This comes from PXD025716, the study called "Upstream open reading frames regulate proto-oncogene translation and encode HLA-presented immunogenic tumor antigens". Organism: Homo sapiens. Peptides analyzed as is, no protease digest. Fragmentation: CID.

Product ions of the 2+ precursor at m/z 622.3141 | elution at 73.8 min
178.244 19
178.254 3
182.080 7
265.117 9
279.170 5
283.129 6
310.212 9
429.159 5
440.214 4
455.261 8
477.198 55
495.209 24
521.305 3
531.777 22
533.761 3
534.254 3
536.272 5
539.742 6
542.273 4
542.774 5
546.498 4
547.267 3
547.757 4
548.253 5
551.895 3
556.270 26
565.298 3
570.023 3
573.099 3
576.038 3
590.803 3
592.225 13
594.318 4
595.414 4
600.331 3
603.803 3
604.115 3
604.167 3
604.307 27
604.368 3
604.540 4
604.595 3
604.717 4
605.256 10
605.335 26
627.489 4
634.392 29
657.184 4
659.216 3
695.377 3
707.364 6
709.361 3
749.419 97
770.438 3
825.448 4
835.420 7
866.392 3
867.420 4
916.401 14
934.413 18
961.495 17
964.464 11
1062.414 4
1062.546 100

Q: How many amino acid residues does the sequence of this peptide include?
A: Number of residues: 11.

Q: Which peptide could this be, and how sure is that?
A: LPVPNLDPDTY (prob. 99%)

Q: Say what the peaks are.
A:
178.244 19 none
178.254 3 none
182.080 7 y1
265.117 9 y2-H2O
279.170 5 none
283.129 6 y2
310.212 9 b3
429.159 5 int DPDT
440.214 4 int PNLD
455.261 8 none
477.198 55 y4-H2O
495.209 24 y4
521.305 3 b5
531.777 22 none
533.761 3 none
534.254 3 none
536.272 5 none
539.742 6 none
542.273 4 none
542.774 5 none
546.498 4 none
547.267 3 none
547.757 4 none
548.253 5 none
551.895 3 none
556.270 26 none
565.298 3 none
570.023 3 none
573.099 3 none
576.038 3 none
590.803 3 none
592.225 13 y5-H2O
594.318 4 none
595.414 4 none
600.331 3 none
603.803 3 none
604.115 3 none
604.167 3 none
604.307 27 none
604.368 3 none
604.540 4 none
604.595 3 none
604.717 4 none
605.256 10 none
605.335 26 none
627.489 4 none
634.392 29 b6
657.184 4 none
659.216 3 none
695.377 3 none
707.364 6 none
709.361 3 none
749.419 97 b7
770.438 3 none
825.448 4 none
835.420 7 none
866.392 3 none
867.420 4 none
916.401 14 y8-H2O
934.413 18 y8
961.495 17 b9
964.464 11 none
1062.414 4 none
1062.546 100 b10

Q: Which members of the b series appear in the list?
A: b3, b5, b6, b7, b9 and b10.

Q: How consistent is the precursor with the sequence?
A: The deviation from the calculated m/z of 622.3139 is +0.3 ppm.

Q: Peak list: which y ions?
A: y1, y2, y4 and y8.

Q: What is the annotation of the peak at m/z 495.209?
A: The peak at m/z 495.209 is assigned to y4, which represents the last 4 residues (PDTY), charge 1+.